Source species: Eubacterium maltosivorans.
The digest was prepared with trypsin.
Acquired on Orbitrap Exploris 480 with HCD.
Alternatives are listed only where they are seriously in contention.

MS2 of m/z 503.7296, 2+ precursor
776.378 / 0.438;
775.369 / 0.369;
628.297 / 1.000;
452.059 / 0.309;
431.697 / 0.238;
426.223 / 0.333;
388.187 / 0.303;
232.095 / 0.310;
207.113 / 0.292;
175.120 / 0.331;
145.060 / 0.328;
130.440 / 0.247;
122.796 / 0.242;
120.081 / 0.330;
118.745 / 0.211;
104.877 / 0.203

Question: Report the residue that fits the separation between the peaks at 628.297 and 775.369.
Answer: The separation is 147.072, consistent with phenylalanine (F) at residue mass 147.068.

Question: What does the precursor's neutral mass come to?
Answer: Result 1005.445 Da; calc: (m/z − 1.00728) × 2.

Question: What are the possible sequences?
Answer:
- SGSFCVNHR, 0.99

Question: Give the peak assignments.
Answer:
m/z 120.08: immonium F
m/z 145.06: b2
m/z 175.12: y1
m/z 232.10: b3
m/z 388.19: y6^2
m/z 426.22: y3
m/z 431.70: y7^2
m/z 628.30: y5
m/z 775.37: y6

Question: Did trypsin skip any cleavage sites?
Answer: None were missed.